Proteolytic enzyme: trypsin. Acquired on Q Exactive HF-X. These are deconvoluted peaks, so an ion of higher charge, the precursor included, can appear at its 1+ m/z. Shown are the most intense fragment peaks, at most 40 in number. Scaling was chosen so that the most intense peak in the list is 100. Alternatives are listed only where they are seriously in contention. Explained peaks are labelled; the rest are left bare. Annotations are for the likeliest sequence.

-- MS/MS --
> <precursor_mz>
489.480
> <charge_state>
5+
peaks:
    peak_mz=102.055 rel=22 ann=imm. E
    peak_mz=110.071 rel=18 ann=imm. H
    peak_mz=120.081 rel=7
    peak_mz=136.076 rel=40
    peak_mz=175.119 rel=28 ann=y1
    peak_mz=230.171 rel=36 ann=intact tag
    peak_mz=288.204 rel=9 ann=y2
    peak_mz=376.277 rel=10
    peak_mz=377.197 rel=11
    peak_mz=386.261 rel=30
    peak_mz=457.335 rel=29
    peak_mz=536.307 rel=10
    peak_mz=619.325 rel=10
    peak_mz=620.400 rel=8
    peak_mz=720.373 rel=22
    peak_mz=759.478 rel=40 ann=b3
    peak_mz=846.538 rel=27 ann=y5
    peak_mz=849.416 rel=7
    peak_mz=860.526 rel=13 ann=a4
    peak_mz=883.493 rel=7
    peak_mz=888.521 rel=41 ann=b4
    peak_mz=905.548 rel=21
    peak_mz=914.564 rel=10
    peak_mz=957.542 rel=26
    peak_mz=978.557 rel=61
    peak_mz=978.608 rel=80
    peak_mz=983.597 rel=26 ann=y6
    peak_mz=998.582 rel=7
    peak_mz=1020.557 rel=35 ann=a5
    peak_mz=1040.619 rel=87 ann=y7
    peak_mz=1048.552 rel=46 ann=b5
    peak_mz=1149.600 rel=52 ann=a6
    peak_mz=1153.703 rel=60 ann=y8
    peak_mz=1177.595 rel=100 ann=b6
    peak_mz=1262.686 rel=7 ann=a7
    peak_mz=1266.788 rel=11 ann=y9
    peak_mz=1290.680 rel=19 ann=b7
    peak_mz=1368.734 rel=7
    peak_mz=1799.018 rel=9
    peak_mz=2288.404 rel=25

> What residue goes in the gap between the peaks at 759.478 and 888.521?
Subtraction gives 129.043, which matches the residue mass of glutamate (E) (129.043).

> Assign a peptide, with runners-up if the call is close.
[+229.1629]-K[+229.1629]GDEC[+57.0215]ELLGHSK[+229.1629]NIR (0.99)